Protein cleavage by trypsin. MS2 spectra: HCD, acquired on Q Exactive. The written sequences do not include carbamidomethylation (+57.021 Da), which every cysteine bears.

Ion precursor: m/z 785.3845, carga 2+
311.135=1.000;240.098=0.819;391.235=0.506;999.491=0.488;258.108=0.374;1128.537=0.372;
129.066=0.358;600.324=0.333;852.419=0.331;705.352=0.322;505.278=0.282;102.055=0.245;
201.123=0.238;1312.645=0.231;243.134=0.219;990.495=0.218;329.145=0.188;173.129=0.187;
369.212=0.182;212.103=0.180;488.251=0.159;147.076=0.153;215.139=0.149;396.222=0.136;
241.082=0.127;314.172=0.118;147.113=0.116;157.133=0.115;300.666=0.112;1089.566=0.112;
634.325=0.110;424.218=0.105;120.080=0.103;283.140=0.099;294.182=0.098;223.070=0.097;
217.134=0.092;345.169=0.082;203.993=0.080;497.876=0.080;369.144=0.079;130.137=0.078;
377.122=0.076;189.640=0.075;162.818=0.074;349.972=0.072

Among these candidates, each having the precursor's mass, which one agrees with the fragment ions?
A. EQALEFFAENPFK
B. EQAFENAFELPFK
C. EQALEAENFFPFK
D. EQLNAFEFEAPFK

Result: A, EQALEFFAENPFK.

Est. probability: 99%
Ion assignments: b3-H2O = 311.14 | b2-H2O = 240.10 | y3 = 391.24 | y8 = 999.49 | b2 = 258.11 | y9 = 1128.54 | y7 = 852.42 | y6 = 705.35 | y4 = 505.28 | a1 = 102.06 | y11 = 1312.65 | LE internal = 243.13 | b3 = 329.15 | NP internal = 212.10 | y4-NH3 = 488.25 | LE-CO internal = 215.14 | b2-NH3 = 241.08 | ALE internal = 314.17 | y1 = 147.11 | y5 = 634.33 | b4-H2O = 424.22 | immonium F = 120.08 | y2 = 294.18